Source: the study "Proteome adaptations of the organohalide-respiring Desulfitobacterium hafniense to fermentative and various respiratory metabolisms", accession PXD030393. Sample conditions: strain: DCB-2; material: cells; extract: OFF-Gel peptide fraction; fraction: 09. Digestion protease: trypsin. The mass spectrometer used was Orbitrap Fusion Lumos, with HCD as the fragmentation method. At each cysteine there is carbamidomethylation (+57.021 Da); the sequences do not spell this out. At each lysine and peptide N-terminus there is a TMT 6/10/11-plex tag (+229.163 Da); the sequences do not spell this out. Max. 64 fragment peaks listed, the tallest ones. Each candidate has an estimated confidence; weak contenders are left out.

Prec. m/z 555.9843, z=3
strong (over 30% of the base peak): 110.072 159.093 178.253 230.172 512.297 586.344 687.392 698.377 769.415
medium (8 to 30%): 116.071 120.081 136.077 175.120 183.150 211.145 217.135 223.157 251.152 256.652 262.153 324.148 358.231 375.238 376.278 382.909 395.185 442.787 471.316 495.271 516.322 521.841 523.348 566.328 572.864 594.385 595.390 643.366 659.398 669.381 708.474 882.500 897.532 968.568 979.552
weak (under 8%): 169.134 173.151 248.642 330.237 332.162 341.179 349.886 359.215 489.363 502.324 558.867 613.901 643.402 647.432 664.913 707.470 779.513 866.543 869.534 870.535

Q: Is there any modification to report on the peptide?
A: No, there is none to report.

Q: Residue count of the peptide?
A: Peptide length = 12 residues.

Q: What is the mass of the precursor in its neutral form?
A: It is 1664.931 Da, since (m/z − 1.00728) × 3 gives that value.

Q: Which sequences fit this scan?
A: {"QLDTPLAWHLSR": 0.99}

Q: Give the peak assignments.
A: y1 at 175.120, y2 at 262.153, y3 at 375.238, y4 at 512.297, y4(2+) at 256.652, y5 at 698.377, y6 at 769.415, y7 at 882.500, y8 at 979.552, b1 at 358.231, b2 at 471.316, b3 at 586.344, b4 at 687.392, b6 at 897.532, b7 at 968.568, y4-NH3 at 495.271, y5-NH3(2+) at 341.179, b4-H2O at 669.381, a1 at 330.237, a4 at 659.398, a6 at 869.534, int(PL-CO) at 183.150, int(PL) at 211.145, int(HL-CO) at 223.157, int(HL) at 251.152, int(WH) at 324.148, int(AWH) at 395.185, immonium H at 110.072, immonium W at 159.093, cleaved tag at 230.172, a6 13C at 870.535

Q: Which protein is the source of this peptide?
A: Radical SAM domain protein (Dhaf_2681, B8FW95), residues 223 to 234.

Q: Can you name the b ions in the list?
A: b1, b2, b3, b4, b6 and b7.

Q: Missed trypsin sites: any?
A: Missed sites: 0.

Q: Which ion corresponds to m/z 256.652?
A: What appears at m/z 256.652 is y4(2+), namely the last 4 residues (HLSR), charge 2+.